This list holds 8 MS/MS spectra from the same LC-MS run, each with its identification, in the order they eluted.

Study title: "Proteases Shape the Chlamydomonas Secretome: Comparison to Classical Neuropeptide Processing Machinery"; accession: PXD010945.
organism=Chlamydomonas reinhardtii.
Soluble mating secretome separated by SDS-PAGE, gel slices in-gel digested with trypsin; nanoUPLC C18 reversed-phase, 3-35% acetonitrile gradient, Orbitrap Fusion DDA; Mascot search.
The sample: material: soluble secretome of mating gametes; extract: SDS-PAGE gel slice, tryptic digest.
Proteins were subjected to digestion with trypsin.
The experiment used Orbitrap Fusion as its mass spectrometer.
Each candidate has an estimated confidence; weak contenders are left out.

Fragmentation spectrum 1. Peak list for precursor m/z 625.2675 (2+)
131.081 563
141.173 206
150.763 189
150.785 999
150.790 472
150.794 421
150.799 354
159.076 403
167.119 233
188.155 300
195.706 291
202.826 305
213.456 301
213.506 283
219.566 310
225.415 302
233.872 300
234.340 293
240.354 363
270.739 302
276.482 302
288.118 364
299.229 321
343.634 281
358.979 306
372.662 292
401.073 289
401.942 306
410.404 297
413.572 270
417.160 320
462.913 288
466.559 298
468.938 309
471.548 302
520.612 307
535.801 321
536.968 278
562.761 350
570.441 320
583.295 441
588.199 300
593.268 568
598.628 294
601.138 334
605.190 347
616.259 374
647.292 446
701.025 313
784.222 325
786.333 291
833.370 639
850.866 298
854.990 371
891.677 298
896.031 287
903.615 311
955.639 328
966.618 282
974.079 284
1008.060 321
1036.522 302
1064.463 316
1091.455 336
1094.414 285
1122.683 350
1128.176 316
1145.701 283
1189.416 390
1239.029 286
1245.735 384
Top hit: SAEEWTSHM[+15.9949]R
Est. probability: 90%
Competing matches: n/a
Modified residues: oxidation on M9
Molecular formula: C51H76N16O19S
Error: +0.9 ppm
Matched intensity: 19%
Interpreted peaks:
ion	m/z
y6	833.370
p-CH4SO^2+	593.268
a2	131.081
y5	647.292
y5-CH4SO	583.295
b2	159.076
p-H2O^2+	616.259
b3	288.118
y8	1091.455
b4	417.160

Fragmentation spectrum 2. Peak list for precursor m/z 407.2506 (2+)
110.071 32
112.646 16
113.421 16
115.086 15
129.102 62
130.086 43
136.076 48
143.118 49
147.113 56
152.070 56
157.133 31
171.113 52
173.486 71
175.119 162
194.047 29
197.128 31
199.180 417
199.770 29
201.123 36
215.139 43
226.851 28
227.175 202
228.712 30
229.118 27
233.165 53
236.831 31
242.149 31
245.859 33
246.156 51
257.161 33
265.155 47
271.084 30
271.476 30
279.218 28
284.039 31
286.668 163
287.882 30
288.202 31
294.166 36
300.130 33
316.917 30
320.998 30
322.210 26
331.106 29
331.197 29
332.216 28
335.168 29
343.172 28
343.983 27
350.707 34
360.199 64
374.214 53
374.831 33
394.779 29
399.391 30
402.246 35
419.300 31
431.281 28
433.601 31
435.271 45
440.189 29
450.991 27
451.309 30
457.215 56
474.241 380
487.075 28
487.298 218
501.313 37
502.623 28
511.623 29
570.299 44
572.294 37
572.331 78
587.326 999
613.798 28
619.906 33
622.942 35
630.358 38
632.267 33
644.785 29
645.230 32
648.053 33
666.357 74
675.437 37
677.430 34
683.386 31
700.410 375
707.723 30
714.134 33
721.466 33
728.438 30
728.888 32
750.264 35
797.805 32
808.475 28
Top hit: ILLNNAR
Est. probability: 99%
Competing matches: n/a
Modified residues: none
Molecular formula: C35H64N12O10
Error: -0.2 ppm
Matched intensity: 48%
Protein match: Elongation factor EF-3 (CHLRE_14g615950v5, A0A2K3CXL2)
Residues: 531-537
Taxon: Chlamydomonas reinhardtii
Interpreted peaks:
ion	m/z
y5	587.326
a2	199.180
y4	474.241
y6	700.410
b2	227.175
y1	175.119
y3	360.199
y4-NH3	457.215
y2	246.156
y5-NH3	570.299
y5^2+	294.166
y6^2+	350.707
internal-NNA	300.130
y6-NH3	683.386
y3-NH3	343.172

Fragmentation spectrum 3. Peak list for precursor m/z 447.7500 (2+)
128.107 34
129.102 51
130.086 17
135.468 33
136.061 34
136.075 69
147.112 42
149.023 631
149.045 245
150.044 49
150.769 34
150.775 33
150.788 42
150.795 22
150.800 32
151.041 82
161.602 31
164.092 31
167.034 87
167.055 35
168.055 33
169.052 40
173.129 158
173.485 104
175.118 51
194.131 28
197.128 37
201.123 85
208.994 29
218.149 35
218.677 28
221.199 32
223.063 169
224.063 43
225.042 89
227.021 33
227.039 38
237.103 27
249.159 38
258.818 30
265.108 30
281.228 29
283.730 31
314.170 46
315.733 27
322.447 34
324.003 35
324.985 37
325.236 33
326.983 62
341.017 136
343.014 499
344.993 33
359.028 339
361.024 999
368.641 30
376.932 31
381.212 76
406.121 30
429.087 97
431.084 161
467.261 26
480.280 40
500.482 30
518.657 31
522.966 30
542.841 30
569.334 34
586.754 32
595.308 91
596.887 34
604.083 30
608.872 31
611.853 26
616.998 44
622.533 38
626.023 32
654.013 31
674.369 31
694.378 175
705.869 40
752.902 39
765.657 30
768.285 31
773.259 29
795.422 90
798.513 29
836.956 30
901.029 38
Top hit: VTVDVYAK
Est. probability: 90%
Competing matches: n/a
Modified residues: none
Molecular formula: C41H67N9O13
Error: -0.4 ppm
Matched intensity: 14%
Protein match: Protein SGT1 homolog (CHLRE_12g513600v5, A0A2K3D3K8)
Residues: 209-216
Taxon: Chlamydomonas reinhardtii
Interpreted peaks:
ion	m/z
y6	694.378
a2	173.129
y5	595.308
y7	795.422
b2	201.123
y3	381.212
Imm-Y	136.075
y1-H2O	129.102
y1	147.112
y4	480.280
y2	218.149
y1-NH3	130.086

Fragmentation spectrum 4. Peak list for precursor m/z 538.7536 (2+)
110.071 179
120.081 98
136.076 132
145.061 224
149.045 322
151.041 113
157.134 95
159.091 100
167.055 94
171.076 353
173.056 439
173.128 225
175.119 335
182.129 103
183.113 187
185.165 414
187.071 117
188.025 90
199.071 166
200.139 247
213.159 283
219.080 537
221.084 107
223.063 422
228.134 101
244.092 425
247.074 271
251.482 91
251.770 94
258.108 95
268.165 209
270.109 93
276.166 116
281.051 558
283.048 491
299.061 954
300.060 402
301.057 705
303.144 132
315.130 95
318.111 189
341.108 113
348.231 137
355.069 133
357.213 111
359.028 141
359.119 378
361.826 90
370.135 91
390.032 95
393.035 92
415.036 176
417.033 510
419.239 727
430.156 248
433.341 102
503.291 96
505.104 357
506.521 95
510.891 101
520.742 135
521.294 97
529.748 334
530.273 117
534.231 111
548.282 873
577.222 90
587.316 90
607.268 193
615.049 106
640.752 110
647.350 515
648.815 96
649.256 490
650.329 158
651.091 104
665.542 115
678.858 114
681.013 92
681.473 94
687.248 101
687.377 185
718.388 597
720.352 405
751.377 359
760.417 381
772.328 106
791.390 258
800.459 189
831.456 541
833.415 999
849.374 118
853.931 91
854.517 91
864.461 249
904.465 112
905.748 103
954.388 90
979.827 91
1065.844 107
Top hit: DGADAVEPFR
Est. probability: 99%
Competing matches: n/a
Modified residues: none
Molecular formula: C46H69N13O17
Error: -0.7 ppm
Matched intensity: 28%
Protein match: Nucleoside diphosphate kinase (CHLRE_12g558700v5, A8JGW5)
Residues: 315-324
Taxon: Chlamydomonas reinhardtii
Interpreted peaks:
ion	m/z
y7	833.415
y4	548.282
y3	419.239
y6	718.388
y5	647.350
b2	173.056
b3	244.092
b4	359.119
y1	175.119
p-H2O^2+	529.748
b5	430.156
a2	145.061
y4-H2O	530.273
b4-H2O	341.108
Imm-F	120.081
internal-ADA	258.108
internal-GADA	315.130

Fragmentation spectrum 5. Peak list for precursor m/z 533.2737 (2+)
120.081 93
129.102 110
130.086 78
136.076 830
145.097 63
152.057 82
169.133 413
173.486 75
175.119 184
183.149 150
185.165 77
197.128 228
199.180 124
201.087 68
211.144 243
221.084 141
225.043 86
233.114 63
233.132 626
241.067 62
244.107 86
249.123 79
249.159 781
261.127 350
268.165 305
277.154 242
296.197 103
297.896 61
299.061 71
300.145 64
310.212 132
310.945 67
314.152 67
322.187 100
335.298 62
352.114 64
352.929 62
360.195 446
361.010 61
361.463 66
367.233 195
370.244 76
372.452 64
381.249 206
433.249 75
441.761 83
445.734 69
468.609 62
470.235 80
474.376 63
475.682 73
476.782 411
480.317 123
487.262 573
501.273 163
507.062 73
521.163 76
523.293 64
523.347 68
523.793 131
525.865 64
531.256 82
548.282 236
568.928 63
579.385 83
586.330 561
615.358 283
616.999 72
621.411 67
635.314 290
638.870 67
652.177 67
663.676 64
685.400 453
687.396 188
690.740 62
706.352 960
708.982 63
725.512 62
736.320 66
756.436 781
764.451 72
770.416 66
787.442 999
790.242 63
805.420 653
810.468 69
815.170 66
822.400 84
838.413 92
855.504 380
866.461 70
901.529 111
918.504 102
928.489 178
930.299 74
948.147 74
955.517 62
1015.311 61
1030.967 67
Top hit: M[+15.9949]LVASPEFR
Est. probability: 99%
Competing matches: n/a
Modified residues: oxidation on M1
Molecular formula: C47H76N12O14S
Error: +0.4 ppm
Matched intensity: 27%
Protein match: RNA helicase (CHLRE_03g182950v5, A0A2K3DXU4)
Residues: 483-491
Taxon: Chlamydomonas reinhardtii
Interpreted peaks:
ion	m/z
y6	706.352
y7	805.420
a2	233.132
b3	360.195
b2	261.127
y5	635.314
y4	548.282
b2-CH4SO	197.128
b4-CH4SO	367.233
y1	175.119
p-CH4SO^2+	501.273
b3-CH4SO	296.197
y8	918.504
y2	322.187
Imm-F	120.081
y4-NH3	531.256

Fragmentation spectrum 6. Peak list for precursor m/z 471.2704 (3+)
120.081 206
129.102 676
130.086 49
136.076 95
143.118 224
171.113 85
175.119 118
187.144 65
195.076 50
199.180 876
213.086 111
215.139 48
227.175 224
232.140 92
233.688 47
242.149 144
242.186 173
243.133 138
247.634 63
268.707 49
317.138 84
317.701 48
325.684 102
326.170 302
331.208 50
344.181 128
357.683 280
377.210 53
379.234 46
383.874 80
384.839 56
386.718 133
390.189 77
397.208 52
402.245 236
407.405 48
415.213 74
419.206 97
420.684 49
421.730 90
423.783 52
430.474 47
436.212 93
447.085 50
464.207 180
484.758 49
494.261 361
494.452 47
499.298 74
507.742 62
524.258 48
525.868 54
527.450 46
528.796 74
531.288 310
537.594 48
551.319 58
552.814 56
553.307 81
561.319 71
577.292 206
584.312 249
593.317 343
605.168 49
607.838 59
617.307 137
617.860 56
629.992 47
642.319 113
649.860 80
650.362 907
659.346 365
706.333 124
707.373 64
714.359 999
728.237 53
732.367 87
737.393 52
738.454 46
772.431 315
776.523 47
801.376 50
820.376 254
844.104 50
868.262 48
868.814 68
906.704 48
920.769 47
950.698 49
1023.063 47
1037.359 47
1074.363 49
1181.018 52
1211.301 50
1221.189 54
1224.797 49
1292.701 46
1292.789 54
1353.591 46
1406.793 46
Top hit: LLETLKPPTPM[+15.9949]R
Est. probability: 99%
Competing matches: n/a
Modified residues: oxidation on M11
Molecular formula: C63H110N16O18S
Error: -0.8 ppm
Matched intensity: 40%
Protein match: Alpha-amylase (CHLRE_08g362450v5, A0A2K3DGK5)
Residues: 284-295
Taxon: Chlamydomonas reinhardtii
Interpreted peaks:
ion	m/z
y6	714.359
y6-CH4SO	650.362
a2	199.180
y10^2+	593.317
internal-LET-H2O	326.170
y6^2+	357.683
y10-H2O^2+	584.312
b2	227.175
y5	617.307
internal-LET	344.181
y1	175.119
y6-CH4SO^2+	325.684
y3	419.206
y7^2+	421.730
y5-CH4SO	553.307
y11^2+	649.860
y9^2+	528.796
y10-CH4SO^2+	561.319
y11-CH4SO^2+	617.860
Probably mixed in: GILQEAVGR, charge 2, m/z 471.77; its peaks: b2 171.113, y2 232.140, y3 331.208, y4 402.245, y5 531.288, y6 659.346, y7 772.431

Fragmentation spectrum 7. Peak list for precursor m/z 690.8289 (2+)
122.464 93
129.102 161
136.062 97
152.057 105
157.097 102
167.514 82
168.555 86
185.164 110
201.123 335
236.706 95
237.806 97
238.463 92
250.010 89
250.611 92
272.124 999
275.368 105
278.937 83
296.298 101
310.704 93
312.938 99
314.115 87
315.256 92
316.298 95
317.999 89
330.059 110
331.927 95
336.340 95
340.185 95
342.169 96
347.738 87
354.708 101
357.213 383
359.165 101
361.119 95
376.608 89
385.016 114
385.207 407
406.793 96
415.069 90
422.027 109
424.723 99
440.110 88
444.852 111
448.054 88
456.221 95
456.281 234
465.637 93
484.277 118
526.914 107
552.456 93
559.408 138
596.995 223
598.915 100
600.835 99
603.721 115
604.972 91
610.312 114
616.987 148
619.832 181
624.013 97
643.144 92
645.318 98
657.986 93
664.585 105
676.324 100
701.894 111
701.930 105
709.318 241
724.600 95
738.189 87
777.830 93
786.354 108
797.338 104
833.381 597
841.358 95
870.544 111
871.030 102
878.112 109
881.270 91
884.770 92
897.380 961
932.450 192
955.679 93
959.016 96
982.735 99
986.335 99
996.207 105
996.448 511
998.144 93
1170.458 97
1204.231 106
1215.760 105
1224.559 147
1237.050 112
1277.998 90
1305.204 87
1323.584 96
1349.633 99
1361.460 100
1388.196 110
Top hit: GVDIVGMSDM[+15.9949]GGVK
Est. probability: 90%
Competing matches: n/a
Modified residues: oxidation on M10
Molecular formula: C56H97N15O21S2
Error: +0.5 ppm
Matched intensity: 37%
Protein match: Uncharacterized protein (CHLRE_05g233050v5, A8JG73)
Residues: 15-28
Taxon: Chlamydomonas reinhardtii
Interpreted peaks:
ion	m/z
b3	272.124
y9	897.380
y9-CH4SO	833.381
y10	996.448
b4	385.207
a4	357.213
y7	709.318
a5	456.281
y10-CH4SO	932.450
a2	129.102
y12	1224.559
b5	484.277
b2	157.097
y7-CH4SO	645.318

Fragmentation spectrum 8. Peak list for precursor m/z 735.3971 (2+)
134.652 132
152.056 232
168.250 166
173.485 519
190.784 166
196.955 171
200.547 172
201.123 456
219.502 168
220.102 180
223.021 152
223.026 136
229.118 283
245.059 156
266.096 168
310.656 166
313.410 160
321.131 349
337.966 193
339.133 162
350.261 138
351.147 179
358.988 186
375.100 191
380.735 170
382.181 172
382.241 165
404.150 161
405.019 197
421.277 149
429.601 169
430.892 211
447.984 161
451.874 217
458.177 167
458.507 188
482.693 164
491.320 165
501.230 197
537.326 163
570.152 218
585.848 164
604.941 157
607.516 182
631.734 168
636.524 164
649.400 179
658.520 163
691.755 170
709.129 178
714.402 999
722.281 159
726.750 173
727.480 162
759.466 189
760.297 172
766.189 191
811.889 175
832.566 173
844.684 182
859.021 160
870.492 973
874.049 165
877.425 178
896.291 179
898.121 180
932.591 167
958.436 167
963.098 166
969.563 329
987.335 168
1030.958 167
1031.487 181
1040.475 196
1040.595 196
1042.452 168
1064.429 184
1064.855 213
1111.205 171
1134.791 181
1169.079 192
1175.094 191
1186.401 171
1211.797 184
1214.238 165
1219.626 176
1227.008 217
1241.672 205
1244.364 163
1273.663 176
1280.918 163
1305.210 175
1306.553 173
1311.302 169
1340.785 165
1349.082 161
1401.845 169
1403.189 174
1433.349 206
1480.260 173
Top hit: VEGGSAVGVPVEELK
Est. probability: 90%
Competing matches: n/a
Modified residues: none
Molecular formula: C64H108N16O23
Error: +1.6 ppm
Matched intensity: 18%
Protein match: Centromere protein J C-terminal domain-containing protein (CHLRE_06g303200v5, A0A2K3DR82)
Residues: 792-806
Taxon: Chlamydomonas reinhardtii
Interpreted peaks:
ion	m/z
y6	714.402
y8	870.492
a2	201.123
y9	969.563
b2	229.118
y13	1241.672
b6	501.230
y10	1040.595